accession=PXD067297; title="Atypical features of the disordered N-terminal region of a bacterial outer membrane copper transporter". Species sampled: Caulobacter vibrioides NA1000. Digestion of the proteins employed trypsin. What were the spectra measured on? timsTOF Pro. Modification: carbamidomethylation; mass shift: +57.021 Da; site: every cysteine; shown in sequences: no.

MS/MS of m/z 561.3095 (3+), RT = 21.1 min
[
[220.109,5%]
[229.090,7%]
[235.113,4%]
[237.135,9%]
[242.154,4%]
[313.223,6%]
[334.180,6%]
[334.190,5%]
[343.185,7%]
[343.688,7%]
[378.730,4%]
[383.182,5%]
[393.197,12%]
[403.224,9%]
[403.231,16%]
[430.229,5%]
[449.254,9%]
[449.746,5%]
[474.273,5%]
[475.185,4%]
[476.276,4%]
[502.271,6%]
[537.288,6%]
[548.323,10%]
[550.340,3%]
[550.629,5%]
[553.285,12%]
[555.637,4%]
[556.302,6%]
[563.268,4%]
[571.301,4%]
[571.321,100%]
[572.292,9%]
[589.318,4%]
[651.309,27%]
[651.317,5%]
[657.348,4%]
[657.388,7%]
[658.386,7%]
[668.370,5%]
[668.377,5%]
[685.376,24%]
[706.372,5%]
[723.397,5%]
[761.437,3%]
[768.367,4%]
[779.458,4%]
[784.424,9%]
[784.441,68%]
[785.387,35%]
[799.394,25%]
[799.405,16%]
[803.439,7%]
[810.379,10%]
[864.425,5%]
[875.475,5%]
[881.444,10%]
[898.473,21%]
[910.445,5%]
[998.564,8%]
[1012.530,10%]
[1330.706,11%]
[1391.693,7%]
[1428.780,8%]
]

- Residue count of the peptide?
  It has 15 residues.

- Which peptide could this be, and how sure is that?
  VHPHTLVVNNPAEVR (high, 99%)

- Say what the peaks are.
  m/z 403.231: y(3)
m/z 474.273: y(4)
m/z 571.321: y(5)
m/z 343.185: y(6)++
m/z 799.405: y(7)
m/z 898.473: y(8)
m/z 449.746: y(8)++
m/z 723.397: y(13)++
m/z 237.135: b(2)
m/z 334.190: b(3)
m/z 572.292: b(5)
m/z 685.376: b(6)
m/z 784.441: b(7)
m/z 556.302: b(10)++
m/z 334.180: y(6)-H2O++
m/z 881.444: y(8)-NH3
m/z 1330.706: y(12)-H2O
m/z 1428.780: y(13)-NH3
m/z 1391.693: b(13)-NH3
m/z 657.388: a(6)
m/z 555.637: p-NH3+++
m/z 449.254: internal PHTL
m/z 548.323: internal PHTLV

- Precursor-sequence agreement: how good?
  Calculation gives m/z 561.3093, hence an error of +0.4 ppm.

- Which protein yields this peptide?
  Glutathione synthetase (gshB, Q9ABS9), residues 107 to 121.